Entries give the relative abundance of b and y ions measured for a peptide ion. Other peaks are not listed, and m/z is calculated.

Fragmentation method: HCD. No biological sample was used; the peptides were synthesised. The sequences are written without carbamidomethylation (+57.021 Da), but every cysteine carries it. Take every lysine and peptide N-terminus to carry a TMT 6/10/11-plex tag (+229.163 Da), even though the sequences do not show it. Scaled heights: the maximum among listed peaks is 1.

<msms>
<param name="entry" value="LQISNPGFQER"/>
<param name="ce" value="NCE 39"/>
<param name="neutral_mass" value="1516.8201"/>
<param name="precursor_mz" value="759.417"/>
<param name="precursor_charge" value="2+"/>
<MZ>175.119 304.162 343.254 367.185 432.220 471.313 579.289 584.397 636.310 671.429 733.363 785.472 847.406 882.525 934.438 939.546 1047.522 1086.615 1175.580 1214.673 1343.716</MZ>
<abundance>0.92 0.12 0.99 0.02 0.08 1.00 0.05 0.28 0.04 0.25 0.40 0.49 0.08 0.02 0.27 0.13 0.17 0.05 0.23 0.01 0.04</abundance>
<annotation>"y1" "y2" "b1" "y6^2" "y3" "b2" "y4" "b3" "y5" "b4" "y6" "b5" "y7" "b6" "y8" "b7" "y9" "b8" "y10" "b9" "b10"</annotation>
</msms>

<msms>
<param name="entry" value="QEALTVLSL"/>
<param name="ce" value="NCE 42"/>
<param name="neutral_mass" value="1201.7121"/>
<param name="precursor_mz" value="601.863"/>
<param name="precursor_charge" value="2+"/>
<MZ>132.102 219.134 358.229 487.271 558.308 671.393 772.440 871.509 984.593</MZ>
<abundance>0.22 0.43 0.20 0.53 0.95 0.79 1.00 0.19 0.02</abundance>
<annotation>"y1" "y2" "b1" "b2" "b3" "b4" "b5" "b6" "b7"</annotation>
</msms>

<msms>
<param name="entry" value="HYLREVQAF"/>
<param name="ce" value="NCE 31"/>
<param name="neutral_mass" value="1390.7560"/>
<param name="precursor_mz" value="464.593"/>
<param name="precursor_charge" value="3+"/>
<MZ>166.086 184.118 237.123 367.229 400.242 464.764 514.298 530.292 578.327 613.846 749.394 862.478 1027.589 1155.647</MZ>
<abundance>0.40 0.01 0.06 0.09 0.04 0.23 0.31 0.03 1.00 0.20 0.02 0.01 0.03 0.02</abundance>
<annotation>"y1" "b1^2" "y2" "b1" "b4^2" "b5^2" "b6^2" "b2" "b7^2" "b8^2" "y6" "y7" "b6" "b7"</annotation>
</msms>

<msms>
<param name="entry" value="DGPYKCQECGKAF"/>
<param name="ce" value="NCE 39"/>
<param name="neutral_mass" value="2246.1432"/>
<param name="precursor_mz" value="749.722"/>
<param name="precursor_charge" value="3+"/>
<MZ>166.086 237.123 345.197 402.219 499.271 510.300 590.315 594.381 651.403 654.345 662.335 718.866 793.415 798.881 811.433 827.392 874.947 923.473 940.476 951.984 1019.593 1068.535 1228.565 1307.682 1436.724</MZ>
<abundance>0.02 0.01 1.00 0.23 0.06 0.13 0.06 0.06 0.15 0.08 0.12 0.08 0.05 0.03 0.17 0.04 0.02 0.03 0.10 0.16 0.02 0.04 0.09 0.01 0.02</abundance>
<annotation>"y1" "y2" "b1" "b2" "b3" "b5^2" "b6^2" "y3" "y4" "b7^2" "b4" "b8^2" "y9^2" "b9^2" "y5" "b10^2" "y10^2" "y11^2" "y6" "y12^2" "b5" "y7" "y8" "b7" "b8"</annotation>
</msms>

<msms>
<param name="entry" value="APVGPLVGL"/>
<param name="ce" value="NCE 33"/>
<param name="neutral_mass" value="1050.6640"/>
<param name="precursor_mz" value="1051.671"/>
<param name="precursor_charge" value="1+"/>
<MZ>189.123 288.192 301.207 398.260 497.328 498.329 554.350 555.350 651.403 654.419 751.471 764.487 863.555 920.577</MZ>
<abundance>0.01 0.07 1.00 0.21 0.82 0.19 0.72 0.19 0.07 0.02 0.84 0.69 0.76 0.15</abundance>
<annotation>"y2" "y3" "b1" "b2" "b3" "y5" "b4" "y6" "b5" "y7" "y8" "b6" "b7" "b8"</annotation>
</msms>

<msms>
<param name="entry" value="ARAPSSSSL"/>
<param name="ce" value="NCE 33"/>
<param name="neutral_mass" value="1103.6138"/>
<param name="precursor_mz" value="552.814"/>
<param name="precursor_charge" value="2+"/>
<MZ>132.102 219.134 301.207 306.166 313.203 356.719 393.198 400.235 443.751 457.308 487.267 528.346 577.283 712.430 799.462 804.421 886.494 973.526</MZ>
<abundance>0.24 0.67 0.04 0.10 0.04 0.14 0.03 0.16 0.34 0.13 1.00 0.11 0.23 0.03 0.04 0.03 0.09 0.06</abundance>
<annotation>"y1" "y2" "b1" "y3" "b4^2" "b5^2" "y4" "b6^2" "b7^2" "b2" "b8^2" "b3" "y6" "b5" "b6" "y8" "b7" "b8"</annotation>
</msms>

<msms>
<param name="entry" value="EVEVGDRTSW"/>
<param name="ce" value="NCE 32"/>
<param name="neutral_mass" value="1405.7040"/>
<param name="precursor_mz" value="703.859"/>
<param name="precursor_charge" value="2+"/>
<MZ>205.097 292.129 359.213 393.177 458.281 507.775 549.278 558.298 587.324 601.814 686.392 721.326 743.414 820.395 858.441 949.437 1048.506</MZ>
<abundance>0.26 0.24 0.55 0.06 0.30 0.40 0.70 0.14 0.73 0.31 0.48 0.20 0.13 0.48 1.00 0.36 0.72</abundance>
<annotation>"y1" "y2" "b1" "y3" "b2" "b7^2" "y4" "b8^2" "b3" "b9^2" "b4" "y6" "b5" "y7" "b6" "y8" "y9"</annotation>
</msms>

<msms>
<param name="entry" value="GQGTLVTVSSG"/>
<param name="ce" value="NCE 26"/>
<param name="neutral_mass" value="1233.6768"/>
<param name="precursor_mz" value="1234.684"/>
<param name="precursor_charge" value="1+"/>
<MZ>287.192 415.250 472.272 573.319 686.403 785.472 886.520 948.500 985.588 1072.620 1159.652</MZ>
<abundance>0.02 0.10 0.04 0.16 0.48 1.00 0.67 0.02 0.91 0.44 0.24</abundance>
<annotation>"b1" "b2" "b3" "b4" "b5" "b6" "b7" "y10" "b8" "b9" "b10"</annotation>
</msms>

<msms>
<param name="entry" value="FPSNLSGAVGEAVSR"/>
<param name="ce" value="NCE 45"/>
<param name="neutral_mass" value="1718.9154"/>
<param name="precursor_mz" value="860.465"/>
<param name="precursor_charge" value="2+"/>
<MZ>175.119 262.151 361.219 377.239 432.257 474.291 561.323 618.321 675.366 717.389 788.426 845.448 875.482 932.504 1003.541 1045.564 1102.609 1159.607 1246.639 1288.673 1343.691</MZ>
<abundance>0.85 0.22 0.10 1.00 0.59 0.06 0.18 0.20 0.62 0.13 0.18 0.19 0.07 0.41 0.20 0.09 0.01 0.07 0.07 0.02 0.22</abundance>
<annotation>"y1" "y2" "y3" "b1" "y4" "b2" "b3" "y6" "b4" "y7" "y8" "y9" "b6" "b7" "b8" "y11" "b9" "y12" "y13" "b11" "y14"</annotation>
</msms>

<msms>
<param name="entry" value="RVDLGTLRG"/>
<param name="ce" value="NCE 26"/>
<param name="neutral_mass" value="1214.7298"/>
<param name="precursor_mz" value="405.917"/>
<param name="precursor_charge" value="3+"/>
<MZ>300.687 436.264 446.272 492.806 503.294 616.378</MZ>
<abundance>1.00 0.12 0.06 0.12 0.29 0.59</abundance>
<annotation>"b3^2" "b6^2" "y4" "b7^2" "y5" "y6"</annotation>
</msms>